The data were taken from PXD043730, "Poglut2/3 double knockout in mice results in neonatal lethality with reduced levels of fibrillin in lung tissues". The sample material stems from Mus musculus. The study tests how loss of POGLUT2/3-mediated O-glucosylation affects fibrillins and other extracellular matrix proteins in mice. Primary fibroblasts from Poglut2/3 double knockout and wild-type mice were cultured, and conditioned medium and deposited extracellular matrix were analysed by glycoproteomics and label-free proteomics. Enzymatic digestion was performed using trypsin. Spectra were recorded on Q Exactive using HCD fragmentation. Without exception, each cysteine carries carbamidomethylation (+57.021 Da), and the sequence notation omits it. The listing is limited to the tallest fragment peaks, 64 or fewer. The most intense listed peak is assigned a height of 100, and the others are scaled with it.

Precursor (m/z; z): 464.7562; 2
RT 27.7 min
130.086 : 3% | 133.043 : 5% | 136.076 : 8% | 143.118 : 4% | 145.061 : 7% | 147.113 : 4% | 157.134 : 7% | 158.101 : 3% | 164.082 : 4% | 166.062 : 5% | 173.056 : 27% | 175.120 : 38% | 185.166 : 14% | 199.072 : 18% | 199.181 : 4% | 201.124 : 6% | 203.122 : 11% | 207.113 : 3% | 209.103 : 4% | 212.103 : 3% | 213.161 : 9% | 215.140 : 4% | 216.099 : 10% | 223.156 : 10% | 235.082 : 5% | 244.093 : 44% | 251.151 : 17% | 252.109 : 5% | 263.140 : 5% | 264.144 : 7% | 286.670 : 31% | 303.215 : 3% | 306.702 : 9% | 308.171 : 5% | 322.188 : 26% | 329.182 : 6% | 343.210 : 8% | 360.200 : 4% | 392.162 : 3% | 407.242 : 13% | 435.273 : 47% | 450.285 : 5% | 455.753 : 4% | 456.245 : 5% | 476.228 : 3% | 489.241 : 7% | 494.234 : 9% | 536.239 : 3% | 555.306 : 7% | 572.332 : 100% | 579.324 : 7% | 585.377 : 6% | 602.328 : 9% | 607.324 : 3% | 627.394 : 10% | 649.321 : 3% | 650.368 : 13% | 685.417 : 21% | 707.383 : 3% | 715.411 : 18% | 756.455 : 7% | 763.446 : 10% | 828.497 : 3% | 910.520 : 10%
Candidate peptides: {"GGELPGSRR": "moderate, 75%"}
Measured neutral mass: 927.498 Da
Annotated peaks:
130.086 : 3% "unknown" | 133.043 : 5% "unknown" | 136.076 : 8% "unknown" | 143.118 : 4% "unknown" | 145.061 : 7% "unknown" | 147.113 : 4% "unknown" | 157.134 : 7% "unknown" | 158.101 : 3% "unknown" | 164.082 : 4% "unknown" | 166.062 : 5% "unknown" | 173.056 : 27% "unknown" | 175.120 : 38% "y1+" | 185.166 : 14% "unknown" | 199.072 : 18% "unknown" | 199.181 : 4% "unknown" | 201.124 : 6% "unknown" | 203.122 : 11% "unknown" | 207.113 : 3% "unknown" | 209.103 : 4% "unknown" | 212.103 : 3% "unknown" | 213.161 : 9% "unknown" | 215.140 : 4% "unknown" | 216.099 : 10% "a3+" | 223.156 : 10% "unknown" | 235.082 : 5% "unknown" | 244.093 : 44% "b3+" | 251.151 : 17% "unknown" | 252.109 : 5% "unknown" | 263.140 : 5% "unknown" | 264.144 : 7% "unknown" | 286.670 : 31% "y5++" | 303.215 : 3% "unknown" | 306.702 : 9% "unknown" | 308.171 : 5% "unknown" | 322.188 : 26% "unknown" | 329.182 : 6% "unknown" | 343.210 : 8% "y6++" | 360.200 : 4% "unknown" | 392.162 : 3% "unknown" | 407.242 : 13% "unknown" | 435.273 : 47% "unknown" | 450.285 : 5% "unknown" | 455.753 : 4% "precursor-H2O++" | 456.245 : 5% "precursor-NH3++" | 476.228 : 3% "unknown" | 489.241 : 7% "unknown" | 494.234 : 9% "unknown" | 536.239 : 3% "unknown" | 555.306 : 7% "y5-NH3+" | 572.332 : 100% "y5+" | 579.324 : 7% "unknown" | 585.377 : 6% "unknown" | 602.328 : 9% "unknown" | 607.324 : 3% "unknown" | 627.394 : 10% "unknown" | 649.321 : 3% "unknown" | 650.368 : 13% "unknown" | 685.417 : 21% "y6+" | 707.383 : 3% "unknown" | 715.411 : 18% "unknown" | 756.455 : 7% "unknown" | 763.446 : 10% "unknown" | 828.497 : 3% "unknown" | 910.520 : 10% "unknown"